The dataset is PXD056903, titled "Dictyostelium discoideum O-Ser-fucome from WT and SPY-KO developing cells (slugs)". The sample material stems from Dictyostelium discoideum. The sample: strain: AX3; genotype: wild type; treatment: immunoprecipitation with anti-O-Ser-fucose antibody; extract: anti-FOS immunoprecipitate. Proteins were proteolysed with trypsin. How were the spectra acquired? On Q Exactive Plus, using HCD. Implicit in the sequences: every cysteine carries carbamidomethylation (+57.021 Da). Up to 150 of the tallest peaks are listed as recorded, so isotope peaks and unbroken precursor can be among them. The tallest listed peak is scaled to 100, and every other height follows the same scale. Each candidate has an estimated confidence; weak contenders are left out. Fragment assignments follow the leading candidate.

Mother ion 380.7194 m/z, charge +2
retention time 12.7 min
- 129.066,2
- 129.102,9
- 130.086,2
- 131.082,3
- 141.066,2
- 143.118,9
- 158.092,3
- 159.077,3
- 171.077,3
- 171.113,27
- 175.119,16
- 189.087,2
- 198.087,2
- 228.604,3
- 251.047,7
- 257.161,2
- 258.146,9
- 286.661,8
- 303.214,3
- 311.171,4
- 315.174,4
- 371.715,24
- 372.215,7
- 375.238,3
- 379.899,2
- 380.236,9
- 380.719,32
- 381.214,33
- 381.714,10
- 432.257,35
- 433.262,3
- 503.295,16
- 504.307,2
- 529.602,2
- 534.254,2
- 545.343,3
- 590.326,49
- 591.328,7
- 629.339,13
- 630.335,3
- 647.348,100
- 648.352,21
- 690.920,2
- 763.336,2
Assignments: int(AG) (129.066); int(SA-CO) (131.082); int(SA-H2O) (141.066); a2 (143.118); y1-NH3 (158.092); int(SA) (159.077); b2 (171.113); y1 (175.119); y2-NH3 (257.161); b3 (258.146); y6-H2O++ (286.661); b4-H2O (311.171); y7-H2O++ (315.174); p-H2O++ (371.715); p-H2O++ isotope (372.215); y3 (375.238); p++ (380.719); y4 (432.257); y4 isotope (433.262); y5 (503.295); y6 (590.326); y6 isotope (591.328); y7-H2O (629.339); y7 (647.348); y7 isotope (648.352)
Best match: IGSAGTVR
Estimated probability: 99%
Elemental formula: C31H57N11O11; Calculated monoisotopic mass: 759.4239 Da; Precursor error: +0.5 ppm; Backbone bonds with an ion: 6 of 7; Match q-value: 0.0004; Protein's organism: Dictyostelium discoideum